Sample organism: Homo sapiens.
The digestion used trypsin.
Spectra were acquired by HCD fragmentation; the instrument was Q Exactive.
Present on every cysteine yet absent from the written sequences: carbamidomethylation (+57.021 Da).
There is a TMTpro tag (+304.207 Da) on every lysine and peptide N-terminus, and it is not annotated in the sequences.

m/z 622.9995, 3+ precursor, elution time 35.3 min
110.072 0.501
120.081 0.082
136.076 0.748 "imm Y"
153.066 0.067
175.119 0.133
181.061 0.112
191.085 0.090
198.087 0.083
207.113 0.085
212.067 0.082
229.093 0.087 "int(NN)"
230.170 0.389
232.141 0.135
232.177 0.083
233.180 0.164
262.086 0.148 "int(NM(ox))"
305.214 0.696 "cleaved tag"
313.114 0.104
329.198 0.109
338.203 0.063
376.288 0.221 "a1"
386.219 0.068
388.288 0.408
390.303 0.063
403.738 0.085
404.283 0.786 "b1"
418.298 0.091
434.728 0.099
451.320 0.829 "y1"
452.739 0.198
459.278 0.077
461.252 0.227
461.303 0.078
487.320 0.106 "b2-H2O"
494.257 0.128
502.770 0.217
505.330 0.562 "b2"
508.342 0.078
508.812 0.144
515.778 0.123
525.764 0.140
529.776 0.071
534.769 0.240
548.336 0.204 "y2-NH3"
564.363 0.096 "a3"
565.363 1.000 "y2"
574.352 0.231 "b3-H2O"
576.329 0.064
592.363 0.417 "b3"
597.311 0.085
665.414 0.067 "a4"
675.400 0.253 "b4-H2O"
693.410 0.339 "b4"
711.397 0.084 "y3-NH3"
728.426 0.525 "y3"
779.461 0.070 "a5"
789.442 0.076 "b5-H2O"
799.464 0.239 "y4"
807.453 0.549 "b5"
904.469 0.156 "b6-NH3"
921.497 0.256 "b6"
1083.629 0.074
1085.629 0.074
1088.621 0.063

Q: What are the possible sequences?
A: VTSTNNM(ox)AYNK
Confidence: confident, 99%

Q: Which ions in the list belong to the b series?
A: b1, b2, b3, b4, b5 and b6.

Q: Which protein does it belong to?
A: PDZ and LIM domain protein 5 (PDLIM5, Q96HC4), residues 117 to 127.

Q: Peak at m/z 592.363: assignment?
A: The ion at m/z 592.363 is b3, corresponding to the first 3 residues (VTS), charge 1+.